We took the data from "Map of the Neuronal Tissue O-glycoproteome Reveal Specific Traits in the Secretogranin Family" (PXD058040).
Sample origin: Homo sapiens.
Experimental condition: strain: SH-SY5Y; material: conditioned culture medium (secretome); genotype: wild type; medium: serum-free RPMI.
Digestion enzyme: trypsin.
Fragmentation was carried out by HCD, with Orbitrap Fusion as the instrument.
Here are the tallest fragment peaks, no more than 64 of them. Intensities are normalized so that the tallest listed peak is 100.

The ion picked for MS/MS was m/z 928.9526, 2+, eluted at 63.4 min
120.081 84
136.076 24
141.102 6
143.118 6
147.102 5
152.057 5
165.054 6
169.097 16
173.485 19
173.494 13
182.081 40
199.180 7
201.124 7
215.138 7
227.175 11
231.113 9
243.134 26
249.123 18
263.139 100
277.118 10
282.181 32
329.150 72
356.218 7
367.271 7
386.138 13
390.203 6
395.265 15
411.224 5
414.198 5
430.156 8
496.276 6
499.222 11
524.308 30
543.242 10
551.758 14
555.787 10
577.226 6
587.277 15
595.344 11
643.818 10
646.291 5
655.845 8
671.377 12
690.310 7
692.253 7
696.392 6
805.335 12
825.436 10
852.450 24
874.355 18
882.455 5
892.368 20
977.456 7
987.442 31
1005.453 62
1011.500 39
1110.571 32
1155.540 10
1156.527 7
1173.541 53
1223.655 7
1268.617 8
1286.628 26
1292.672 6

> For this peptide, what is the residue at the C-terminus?
It is tyrosine (Y).

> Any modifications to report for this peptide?
No, none.

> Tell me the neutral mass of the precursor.
First m/z − 1.00728, then × 2: 1855.891 Da.

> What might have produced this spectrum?
IGDQEFDSLPALLEFY (99%)

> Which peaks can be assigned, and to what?
120.081 → imm(F)
329.150 → y2
1005.453 → b9
1173.541 → b11
182.081 → y1
282.181 → internal LPA
987.442 → b9-H2O
524.308 → internal PALLE
243.134 → internal LE
1286.628 → b12
852.450 → y7
136.076 → imm(Y)
892.368 → b8
874.355 → b8-H2O
249.123 → internal EF-CO
169.097 → internal PA
395.265 → internal LPAL
671.377 → internal PALLEF
805.335 → b7
227.175 → internal LL
277.118 → internal EF
543.242 → b5
1155.540 → b11-H2O
1268.617 → b12-H2O
430.156 → internal GDQE
215.138 → internal LE-CO
201.124 → internal SL
356.218 → internal LLE
977.456 → a9
690.310 → b6
199.180 → internal LL-CO
143.118 → a2
390.203 → internal LEF
141.102 → internal PA-CO
414.198 → b4

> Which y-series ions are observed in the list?
y1, y2 and y7.